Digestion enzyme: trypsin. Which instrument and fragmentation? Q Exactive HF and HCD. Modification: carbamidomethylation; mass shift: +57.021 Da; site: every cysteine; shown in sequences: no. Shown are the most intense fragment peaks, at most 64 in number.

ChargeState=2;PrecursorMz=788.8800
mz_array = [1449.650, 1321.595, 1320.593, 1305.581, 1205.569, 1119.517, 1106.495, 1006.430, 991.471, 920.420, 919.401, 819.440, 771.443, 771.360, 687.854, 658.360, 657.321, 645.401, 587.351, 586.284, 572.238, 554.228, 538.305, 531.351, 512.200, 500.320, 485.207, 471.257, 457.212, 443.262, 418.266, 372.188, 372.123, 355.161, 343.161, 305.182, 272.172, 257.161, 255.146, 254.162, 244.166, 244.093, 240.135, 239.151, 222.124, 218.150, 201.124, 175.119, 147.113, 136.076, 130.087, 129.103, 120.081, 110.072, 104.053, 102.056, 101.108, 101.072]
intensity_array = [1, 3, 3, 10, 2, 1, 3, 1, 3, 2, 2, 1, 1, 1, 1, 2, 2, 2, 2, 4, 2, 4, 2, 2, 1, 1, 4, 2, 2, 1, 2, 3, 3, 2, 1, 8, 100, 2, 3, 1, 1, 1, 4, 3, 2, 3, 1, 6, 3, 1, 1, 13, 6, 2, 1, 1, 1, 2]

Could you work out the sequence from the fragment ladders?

The precursor m/z of 788.8800 at charge 2+ translates to a neutral mass of 1575.745 Da.

Take water plus a proton (19.018) as the start and read the y series from the C-terminus:
y1 175.119: +156.101 = R
y2 272.172: +97.053 = P
y? 991.471: +719.299 = residues left unassigned
y? 1106.495: +115.024 = D
y? 1205.569: +99.074 = V
y? 1320.593: +115.024 = D
Remainder from the last y ion to MH+: 256.16 = maybe K + Q; order not shown

b series, N-terminal end first, starting from the mass of a proton (1.007):
b2 257.161: +256.154 = maybe K + Q; order not shown
b3 372.188: +115.027 = D
b4 471.257: +99.069 = V
b5 586.284: +115.027 = D
b6 657.321: +71.037 = A
b8 919.401: +262.080 = maybe D + F, or D + M(+15.99), or M + M; order not shown
b9 1006.430: +87.029 = S
b10 1119.517: +113.087 = L/I
b? 1305.581: +186.064 = maybe W, or A + D, or E + G; order not shown
What remains between the final b ion and the whole peptide (MH+, less water)? 253.16 = maybe P + R; order not shown

These steps get as far as {256.154}DVDA{262.080}SL{186.064}PR, leaving the gaps open. L is written for L/I.

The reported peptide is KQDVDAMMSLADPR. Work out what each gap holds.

256.154 Da is KQ, whose residues add up to 256.154.
262.080 Da is MM, whose residues add up to 262.081.
186.064 Da is AD, whose residues add up to 186.064.
Peptide mass: 1575.739 Da (calculated).

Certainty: secure
Ions assigned: 101.07: imm. Q, 101.11: a1, 104.05: imm. M, 175.12: y1, 201.12: int. SL, 239.15: b2-H2O, 240.14: b2-NH3, 244.09: int. QD, 254.16: y2-H2O, 255.15: y2-NH3, 257.16: b2, 272.17: y2, 343.16: int. QDV, 355.16: b3-NH3, 372.19: b3, 443.26: a4, 471.26: b4, 586.28: b5, 657.32: b6, 919.40: b8, 991.47: y9, 1006.43: b9, 1106.50: y10, 1119.52: b10, 1205.57: y11, 1305.58: b12, 1320.59: y12, 1321.60: y12 13C